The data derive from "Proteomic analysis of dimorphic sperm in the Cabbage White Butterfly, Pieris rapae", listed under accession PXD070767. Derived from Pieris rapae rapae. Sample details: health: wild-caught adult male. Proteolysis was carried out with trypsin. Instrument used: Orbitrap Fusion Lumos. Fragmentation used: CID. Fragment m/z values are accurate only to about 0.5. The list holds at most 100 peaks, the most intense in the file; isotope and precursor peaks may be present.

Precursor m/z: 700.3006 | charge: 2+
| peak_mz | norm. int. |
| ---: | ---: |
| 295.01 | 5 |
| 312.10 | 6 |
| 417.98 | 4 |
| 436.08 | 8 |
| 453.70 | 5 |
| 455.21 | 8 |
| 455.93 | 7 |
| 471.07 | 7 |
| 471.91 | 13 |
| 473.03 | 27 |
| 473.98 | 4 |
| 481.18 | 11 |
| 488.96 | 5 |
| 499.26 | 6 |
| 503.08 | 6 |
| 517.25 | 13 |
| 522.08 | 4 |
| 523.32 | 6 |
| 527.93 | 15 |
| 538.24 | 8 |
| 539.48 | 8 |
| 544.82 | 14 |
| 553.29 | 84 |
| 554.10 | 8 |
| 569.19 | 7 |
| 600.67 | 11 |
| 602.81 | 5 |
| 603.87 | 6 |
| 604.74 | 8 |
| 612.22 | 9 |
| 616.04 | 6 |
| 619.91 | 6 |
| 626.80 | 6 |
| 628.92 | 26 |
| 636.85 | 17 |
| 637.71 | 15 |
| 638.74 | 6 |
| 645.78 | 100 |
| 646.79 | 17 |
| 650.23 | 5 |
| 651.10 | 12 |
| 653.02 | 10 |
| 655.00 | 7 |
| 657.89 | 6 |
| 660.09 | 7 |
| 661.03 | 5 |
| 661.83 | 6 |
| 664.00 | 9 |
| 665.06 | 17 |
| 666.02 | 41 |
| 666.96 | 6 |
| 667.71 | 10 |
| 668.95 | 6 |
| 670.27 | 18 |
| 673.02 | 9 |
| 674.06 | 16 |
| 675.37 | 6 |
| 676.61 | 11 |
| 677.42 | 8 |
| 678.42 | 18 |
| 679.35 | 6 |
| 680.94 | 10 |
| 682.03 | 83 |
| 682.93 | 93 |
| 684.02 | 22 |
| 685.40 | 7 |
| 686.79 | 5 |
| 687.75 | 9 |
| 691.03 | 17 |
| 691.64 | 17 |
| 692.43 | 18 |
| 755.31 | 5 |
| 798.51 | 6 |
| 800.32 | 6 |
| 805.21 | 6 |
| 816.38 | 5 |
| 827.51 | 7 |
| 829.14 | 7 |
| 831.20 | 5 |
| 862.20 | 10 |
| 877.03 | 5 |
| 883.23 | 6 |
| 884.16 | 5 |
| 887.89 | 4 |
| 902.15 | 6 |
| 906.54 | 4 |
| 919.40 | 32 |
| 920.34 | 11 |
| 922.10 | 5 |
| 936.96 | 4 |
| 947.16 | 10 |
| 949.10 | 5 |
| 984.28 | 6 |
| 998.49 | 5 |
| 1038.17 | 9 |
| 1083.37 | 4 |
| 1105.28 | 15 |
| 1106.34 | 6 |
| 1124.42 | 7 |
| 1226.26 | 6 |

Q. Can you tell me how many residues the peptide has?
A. Residue count: 12.

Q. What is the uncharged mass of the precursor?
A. 1398.587 Da; that is (m/z − 1.00728) times 2.

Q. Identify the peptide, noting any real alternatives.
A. FFWGGC(cam)QGNGNR 99%

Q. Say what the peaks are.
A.
ion	m/z
y5	517.25
y7	805.21
y8	862.20
y9	919.40
y10	1105.28
y10^2	553.29
b2	295.01
b3	481.18
b4	538.24
b6	755.31
b7	883.23
y5-H2O	499.26
p-H2O^2	691.64
y9+i	920.34
y10+i	1106.34

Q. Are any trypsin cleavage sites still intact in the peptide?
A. There are none.

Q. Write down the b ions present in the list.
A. b2, b3, b4, b6 and b7.

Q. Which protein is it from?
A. BPTI/Kunitz inhibitor domain-containing protein (PMACD_LOCUS288, A0A821L3W9, Pieris macdunnoughi), residues 96 to 107; number of other genes with the same peptide: 1.